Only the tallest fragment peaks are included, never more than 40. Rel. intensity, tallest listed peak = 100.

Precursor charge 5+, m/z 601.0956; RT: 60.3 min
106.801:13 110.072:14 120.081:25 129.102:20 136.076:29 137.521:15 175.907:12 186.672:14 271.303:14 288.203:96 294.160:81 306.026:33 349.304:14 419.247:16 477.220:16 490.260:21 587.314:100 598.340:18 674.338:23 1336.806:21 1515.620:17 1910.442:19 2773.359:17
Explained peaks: 587.314 (y5) | 288.203 (y2) | 294.160 (y5^2+) | 136.076 (imm Y) | 120.081 (imm F) | 674.338 (y6) | 490.260 (y4) | 110.072 (imm H)
Rank 1: IHFHSDSQISDQGFHITYLTSPSDLR, probability 60%
Precursor neutral mass: 3000.442 Da

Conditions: The sample derives from Homo sapiens. Recorded for this sample: run type: fraction series; material: kidney cortex biopsy, pooled; fraction: gel slice 01. Proteins were subjected to digestion with trypsin. Spectra were acquired on Q Exactive HF.